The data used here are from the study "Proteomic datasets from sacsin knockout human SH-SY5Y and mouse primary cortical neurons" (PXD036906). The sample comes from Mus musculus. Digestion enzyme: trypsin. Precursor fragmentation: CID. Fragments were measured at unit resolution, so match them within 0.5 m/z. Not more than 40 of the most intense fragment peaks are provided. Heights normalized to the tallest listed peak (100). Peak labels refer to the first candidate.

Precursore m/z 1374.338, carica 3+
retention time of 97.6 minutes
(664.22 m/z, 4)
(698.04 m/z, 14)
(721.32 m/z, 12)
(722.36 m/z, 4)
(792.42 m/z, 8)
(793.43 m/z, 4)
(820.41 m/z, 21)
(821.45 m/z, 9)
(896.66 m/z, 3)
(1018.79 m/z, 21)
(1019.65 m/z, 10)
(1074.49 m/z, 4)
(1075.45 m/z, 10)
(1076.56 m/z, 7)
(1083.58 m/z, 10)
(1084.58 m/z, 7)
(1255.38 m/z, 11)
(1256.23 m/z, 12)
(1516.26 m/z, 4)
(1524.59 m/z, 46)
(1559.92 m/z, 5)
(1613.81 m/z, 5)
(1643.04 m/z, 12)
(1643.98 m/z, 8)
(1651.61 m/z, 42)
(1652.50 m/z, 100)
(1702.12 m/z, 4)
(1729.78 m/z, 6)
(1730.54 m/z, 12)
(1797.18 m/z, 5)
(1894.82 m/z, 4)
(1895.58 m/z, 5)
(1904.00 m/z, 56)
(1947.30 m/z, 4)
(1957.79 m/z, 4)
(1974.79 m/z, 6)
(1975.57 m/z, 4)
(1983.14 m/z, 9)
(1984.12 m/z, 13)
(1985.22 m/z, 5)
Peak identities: [(698.04, "y_13^2"), (896.66, "y_18^2"), (1018.79, "y_20^2"), (1255.38, "y_25^2"), (1651.61, "y_33^2"), (1729.78, "y_35^2"), (664.22, "b_4"), (721.32, "b_5"), (820.41, "b_6"), (1075.45, "b_9"), (792.42, "a_6"), (722.36, "b_5 isotope"), (821.45, "b_6 isotope"), (1076.56, "b_9 isotope")]
Sequence: (tmt)-SPSYGVPSAPPTLEGSAEEPFPGGGEGPRPGPSSEQLNR
Probability correct: 0.60
Observed mass: 4119.992 Da